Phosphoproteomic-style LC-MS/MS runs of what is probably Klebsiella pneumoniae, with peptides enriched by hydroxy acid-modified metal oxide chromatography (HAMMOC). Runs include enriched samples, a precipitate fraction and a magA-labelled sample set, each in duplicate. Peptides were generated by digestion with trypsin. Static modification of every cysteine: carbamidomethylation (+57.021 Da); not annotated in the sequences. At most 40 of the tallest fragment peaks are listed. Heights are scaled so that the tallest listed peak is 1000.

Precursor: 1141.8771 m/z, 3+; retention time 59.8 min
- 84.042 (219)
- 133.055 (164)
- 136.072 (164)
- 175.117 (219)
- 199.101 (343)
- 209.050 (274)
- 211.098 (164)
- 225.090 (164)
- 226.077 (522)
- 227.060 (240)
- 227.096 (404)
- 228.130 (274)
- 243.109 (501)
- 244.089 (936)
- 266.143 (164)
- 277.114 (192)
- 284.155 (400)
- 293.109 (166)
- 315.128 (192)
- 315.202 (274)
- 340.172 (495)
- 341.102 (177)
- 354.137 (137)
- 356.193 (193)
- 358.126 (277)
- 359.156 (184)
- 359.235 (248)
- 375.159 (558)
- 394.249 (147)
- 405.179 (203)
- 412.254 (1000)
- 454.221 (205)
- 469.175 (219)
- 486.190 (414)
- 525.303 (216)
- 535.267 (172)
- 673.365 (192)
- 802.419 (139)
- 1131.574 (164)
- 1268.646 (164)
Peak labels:
| m/z | ion |
|---|---|
| 84.042 | immonium E-H2O |
| 175.117 | y1 |
| 226.077 | b2-H2O |
| 227.060 | b2-NH3 |
| 244.089 | b2 |
| 315.128 | internal AQD |
| 341.102 | b3-NH3 |
| 356.193 | internal NQI |
| 358.126 | b3 |
| 359.235 | y3 |
| 454.221 | internal PELN |
| 469.175 | b4-NH3 |
| 486.190 | b4 |
| 673.365 | y6 |
| 802.419 | y7 |
| 1131.574 | y10 |
| 1268.646 | y11 |
Top hit: DQNQIPELNVYQCGTYTMHSLEEAQDIAR
Reliability: 0.90
Could also be: nothing close
Calculated monoisotopic mass: 3422.5507 Da
Intensity explained: 41%
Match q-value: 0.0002
Precursor neutral mass: 3422.609 Da
Stretches of unproven order: D1-Q2, I5-M18, S20-E22, A24-D26, I27-A28